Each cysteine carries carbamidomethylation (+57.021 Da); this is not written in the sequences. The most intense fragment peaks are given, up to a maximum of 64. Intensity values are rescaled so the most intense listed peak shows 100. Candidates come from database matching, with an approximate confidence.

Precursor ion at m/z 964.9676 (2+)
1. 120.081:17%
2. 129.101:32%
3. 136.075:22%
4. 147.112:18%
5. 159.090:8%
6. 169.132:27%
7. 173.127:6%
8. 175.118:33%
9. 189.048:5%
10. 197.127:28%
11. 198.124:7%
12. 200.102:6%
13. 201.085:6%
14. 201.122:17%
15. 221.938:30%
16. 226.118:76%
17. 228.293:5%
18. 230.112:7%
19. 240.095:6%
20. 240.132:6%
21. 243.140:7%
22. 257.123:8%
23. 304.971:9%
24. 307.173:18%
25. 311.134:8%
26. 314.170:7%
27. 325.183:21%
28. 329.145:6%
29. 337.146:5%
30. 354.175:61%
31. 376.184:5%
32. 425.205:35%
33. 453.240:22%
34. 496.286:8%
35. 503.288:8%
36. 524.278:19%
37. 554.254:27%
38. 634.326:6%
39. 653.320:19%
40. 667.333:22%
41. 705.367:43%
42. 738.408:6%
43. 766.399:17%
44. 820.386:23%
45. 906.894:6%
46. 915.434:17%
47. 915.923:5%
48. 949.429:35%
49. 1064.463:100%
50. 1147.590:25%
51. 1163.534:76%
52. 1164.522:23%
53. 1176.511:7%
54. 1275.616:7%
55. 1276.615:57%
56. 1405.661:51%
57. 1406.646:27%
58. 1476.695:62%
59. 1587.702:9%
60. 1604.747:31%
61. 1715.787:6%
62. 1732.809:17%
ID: VPQQAELVDEDAMSQIR
Confidence in the match: confident
Mods: none
Molecular formula: C80H133N23O30S
Precursor mass error: -5.3 ppm
Matched intensity: 75%
Cleavages seen: 14 of 16
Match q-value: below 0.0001
Observed mass: 1927.921 Da
Peak assignments:
169.132  a(2)
175.118  y(1)
197.127  b(2)
198.124  int. PQ-CO
200.102  int. QA
201.085  int. AE
226.118  int. PQ
257.123  int. QQ
307.173  b(3)-H2O
311.134  int. QAE-H2O
314.170  int. AEL
325.183  b(3)
329.145  int. QAE
354.175  int. PQQ
453.240  b(4)
496.286  a(5)
503.288  y(4)
524.278  b(5)
554.254  int. PQQAE
634.326  y(5)
653.320  b(6)
667.333  int. PQQAEL
705.367  y(6)
738.408  a(7)
766.399  b(7)
820.386  y(7)
915.434  y(16)++
949.429  y(8)
1064.463  y(9)
1163.534  y(10)
1276.615  y(11)
1405.661  y(12)
1476.695  y(13)
1587.702  y(14)-NH3
1604.747  y(14)
1715.787  y(15)-NH3
1732.809  y(15)

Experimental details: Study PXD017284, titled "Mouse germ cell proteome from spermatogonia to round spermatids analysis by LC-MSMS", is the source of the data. Derived from Mus musculus. Sample conditions: material: male germ cells; fraction: fraction 1. Digestion enzyme: trypsin. For these measurements the instrument was Q Exactive HF and fragmentation was done by HCD.